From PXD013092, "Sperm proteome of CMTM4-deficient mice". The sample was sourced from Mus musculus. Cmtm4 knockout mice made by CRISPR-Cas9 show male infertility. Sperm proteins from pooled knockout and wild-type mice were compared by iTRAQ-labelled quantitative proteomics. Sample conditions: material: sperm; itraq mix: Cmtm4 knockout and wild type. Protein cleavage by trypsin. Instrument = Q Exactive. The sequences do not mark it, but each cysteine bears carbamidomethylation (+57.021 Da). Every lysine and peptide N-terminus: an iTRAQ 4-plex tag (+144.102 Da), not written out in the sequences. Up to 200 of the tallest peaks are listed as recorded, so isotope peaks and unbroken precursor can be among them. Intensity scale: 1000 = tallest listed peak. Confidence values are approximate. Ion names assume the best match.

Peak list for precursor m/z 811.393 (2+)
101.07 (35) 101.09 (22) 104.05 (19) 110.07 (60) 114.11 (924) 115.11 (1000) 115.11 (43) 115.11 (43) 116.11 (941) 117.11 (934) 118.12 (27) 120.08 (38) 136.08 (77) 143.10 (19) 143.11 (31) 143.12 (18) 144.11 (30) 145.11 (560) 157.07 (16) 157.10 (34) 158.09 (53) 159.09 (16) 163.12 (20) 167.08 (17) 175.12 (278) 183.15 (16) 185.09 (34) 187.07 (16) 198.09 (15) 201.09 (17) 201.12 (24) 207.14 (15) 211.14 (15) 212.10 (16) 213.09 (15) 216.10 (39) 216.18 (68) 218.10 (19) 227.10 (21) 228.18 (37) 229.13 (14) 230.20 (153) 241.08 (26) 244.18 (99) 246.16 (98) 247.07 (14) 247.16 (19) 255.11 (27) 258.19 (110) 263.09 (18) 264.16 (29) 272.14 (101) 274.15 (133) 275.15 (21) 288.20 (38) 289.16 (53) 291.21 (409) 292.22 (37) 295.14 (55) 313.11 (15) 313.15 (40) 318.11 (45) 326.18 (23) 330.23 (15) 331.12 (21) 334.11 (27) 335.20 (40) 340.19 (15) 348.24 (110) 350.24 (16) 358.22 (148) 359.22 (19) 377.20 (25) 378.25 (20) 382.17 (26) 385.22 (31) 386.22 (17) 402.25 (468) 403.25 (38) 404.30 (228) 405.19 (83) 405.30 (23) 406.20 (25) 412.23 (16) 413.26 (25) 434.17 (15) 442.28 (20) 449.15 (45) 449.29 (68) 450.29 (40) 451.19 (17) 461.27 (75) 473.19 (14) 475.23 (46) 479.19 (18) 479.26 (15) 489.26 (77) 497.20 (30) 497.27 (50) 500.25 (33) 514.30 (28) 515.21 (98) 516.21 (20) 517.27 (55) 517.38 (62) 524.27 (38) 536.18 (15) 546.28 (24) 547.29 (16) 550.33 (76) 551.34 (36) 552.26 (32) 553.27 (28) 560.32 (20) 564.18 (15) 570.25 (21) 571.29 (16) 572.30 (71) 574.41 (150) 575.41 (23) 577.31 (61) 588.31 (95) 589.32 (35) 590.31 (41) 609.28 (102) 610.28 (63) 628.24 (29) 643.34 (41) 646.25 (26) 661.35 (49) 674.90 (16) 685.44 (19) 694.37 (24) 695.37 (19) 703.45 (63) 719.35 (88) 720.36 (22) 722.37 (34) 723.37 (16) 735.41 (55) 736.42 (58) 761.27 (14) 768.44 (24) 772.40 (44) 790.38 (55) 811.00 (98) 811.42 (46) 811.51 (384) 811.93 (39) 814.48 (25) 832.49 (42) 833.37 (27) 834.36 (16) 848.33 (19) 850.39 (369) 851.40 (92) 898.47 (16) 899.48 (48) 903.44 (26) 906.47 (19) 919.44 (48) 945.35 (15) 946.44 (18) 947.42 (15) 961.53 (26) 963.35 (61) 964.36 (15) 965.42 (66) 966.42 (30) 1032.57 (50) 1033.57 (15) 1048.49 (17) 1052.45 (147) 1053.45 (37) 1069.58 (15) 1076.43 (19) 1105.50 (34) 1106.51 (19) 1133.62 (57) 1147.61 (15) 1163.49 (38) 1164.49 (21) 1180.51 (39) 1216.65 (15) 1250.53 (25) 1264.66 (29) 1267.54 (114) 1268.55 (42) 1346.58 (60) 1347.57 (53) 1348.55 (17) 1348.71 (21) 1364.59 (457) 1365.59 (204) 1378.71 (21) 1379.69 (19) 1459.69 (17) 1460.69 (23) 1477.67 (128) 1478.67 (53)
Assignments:
* 175.12 = y1 +R
* 289.16 = y2 +N
* 402.25 = y3 +I
* 517.27 = y4 +D
* 588.31 = y5 +A
* 719.35 = y6 +M
* 850.39 = y7 +M
* 965.42 = y8 +N(+0.98)
* 1052.45 = y9 +S
* 1180.51 = y10 +Q
* 1267.54 = y11 +S
* 1364.59 = y12 +P
* 258.19 = b1 +L
* 442.28 = b3 +PS
* 772.40 = b6 +QSN(+0.98)
* 903.44 = b7 +M
* 158.09 = y1-NH3
* 272.14 = y2-NH3
* 385.22 = y3-NH3
* 500.25 = y4-NH3
* 571.29 = y5-NH3
* 833.37 = y7-NH3
* 1163.49 = y10-NH3
* 1346.58 = y12-H2O
* 230.20 = a1
* 295.14 = PSQ-H2O internal
* 313.11 = QSN(+0.98)-H2O internal
* 313.15 = PSQ internal
* 318.11 = MAD internal
* 331.12 = QSN(+0.98) internal
* 334.11 = SN(+0.98)M internal
* 449.15 = N(+0.98)MMA internal
* 515.21 = PSQSN(+0.98) internal
* 646.25 = PSQSN(+0.98)M internal
* 101.07 = imm(Q)
* 104.05 = imm(M)
* 145.11 = intact tag
* 114.11 = reporter
* 115.11 = reporter
* 115.11 = reporter
* 115.11 = reporter
* 116.11 = reporter
* 117.11 = reporter
* 118.12 = reporter isotope
* 386.22 = y3-NH3 isotope
* 403.25 = y3 isotope
* 516.21 = PSQSN(+0.98) internal isotope
* 589.32 = y5 isotope
* 720.36 = y6 isotope
* 834.36 = y7-NH3 isotope
* 851.40 = y7 isotope
* 966.42 = y8 isotope
* 1053.45 = y9 isotope
* 1164.49 = y10-NH3 isotope
* 1268.55 = y11 isotope
* 1365.59 = y12 isotope
Likeliest peptide: LPSQSN(+0.98)MMADINR
How sure: confident, 99%
Chemical formula: C63[13C]3H112N19[15N]O23S2
Intensity explained: 58%
Backbone bonds with an ion: 12 of 12
Source protein: Flavin-containing monooxygenase (Gm4846, B2RWH8)
Species: Mus musculus
Observed mass: 1620.771 Da